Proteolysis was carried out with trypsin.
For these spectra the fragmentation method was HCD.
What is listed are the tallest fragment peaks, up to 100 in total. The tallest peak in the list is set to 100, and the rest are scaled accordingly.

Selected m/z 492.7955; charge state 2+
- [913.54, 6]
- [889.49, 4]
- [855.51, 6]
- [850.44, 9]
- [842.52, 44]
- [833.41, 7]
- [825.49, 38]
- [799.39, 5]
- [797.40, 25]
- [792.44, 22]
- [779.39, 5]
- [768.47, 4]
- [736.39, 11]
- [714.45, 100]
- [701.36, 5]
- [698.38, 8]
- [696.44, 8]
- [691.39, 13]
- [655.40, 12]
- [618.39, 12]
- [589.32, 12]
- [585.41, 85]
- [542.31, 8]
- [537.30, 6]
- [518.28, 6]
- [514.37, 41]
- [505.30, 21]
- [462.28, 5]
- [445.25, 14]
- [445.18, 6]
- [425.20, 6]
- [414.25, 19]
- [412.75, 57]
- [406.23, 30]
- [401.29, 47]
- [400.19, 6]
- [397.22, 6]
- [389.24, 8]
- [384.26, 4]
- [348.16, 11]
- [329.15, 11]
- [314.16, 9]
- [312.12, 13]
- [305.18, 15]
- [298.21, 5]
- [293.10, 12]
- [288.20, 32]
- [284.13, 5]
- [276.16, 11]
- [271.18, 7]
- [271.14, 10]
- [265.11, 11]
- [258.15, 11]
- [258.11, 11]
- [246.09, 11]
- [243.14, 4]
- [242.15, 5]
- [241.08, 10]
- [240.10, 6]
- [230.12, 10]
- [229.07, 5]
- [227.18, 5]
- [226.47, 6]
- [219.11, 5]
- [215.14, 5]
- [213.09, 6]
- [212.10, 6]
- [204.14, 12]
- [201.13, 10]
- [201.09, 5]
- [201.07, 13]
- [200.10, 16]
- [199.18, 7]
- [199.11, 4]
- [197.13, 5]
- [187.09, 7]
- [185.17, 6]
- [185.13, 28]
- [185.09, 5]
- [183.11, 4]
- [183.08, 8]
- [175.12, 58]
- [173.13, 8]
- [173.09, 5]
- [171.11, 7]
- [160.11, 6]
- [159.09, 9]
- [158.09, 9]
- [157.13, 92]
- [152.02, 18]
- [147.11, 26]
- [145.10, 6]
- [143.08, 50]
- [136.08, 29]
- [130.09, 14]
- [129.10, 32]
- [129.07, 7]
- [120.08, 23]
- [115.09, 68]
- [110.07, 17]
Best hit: AAQEALLLR - toss-up; alternatively AAQEALLIR - toss-up
The sequence fits with Ile and with Leu.
Neutral mass: 983.576 Da
Peak labels for the first candidate: 115.09 -> a2; 143.08 -> b2; 157.13 -> internal-AL-CO; 158.09 -> y1-NH3; 173.09 -> internal-EA-CO; 175.12 -> y1; 183.08 -> internal-EA-H2O; 185.13 -> internal-AL; 199.18 -> internal-LL-CO; 200.10 -> internal-AQ; 201.09 -> internal-EA; 227.18 -> internal-LL; 230.12 -> internal-QE-CO; 240.10 -> internal-QE-H2O; 258.11 -> internal-QE; 271.14 -> b3; 271.18 -> y2-NH3; 288.20 -> y2; 298.21 -> internal-ALL; 329.15 -> internal-AQE; 384.26 -> y3-NH3; 400.19 -> b4; 401.29 -> y3; 412.75 -> y7-H2O(2+); 514.37 -> y4; 585.41 -> y5; 696.44 -> y6-H2O; 714.45 -> y6; 825.49 -> y7-NH3; 842.52 -> y7
Apparently also in the isolation window: MNFAEIEK/2 at m/z 491.24, with 147.11 -> y1; 246.09 -> b2; 276.16 -> y2; 389.24 -> y3; 518.28 -> y4; 589.32 -> y5; 736.39 -> y6; 850.44 -> y7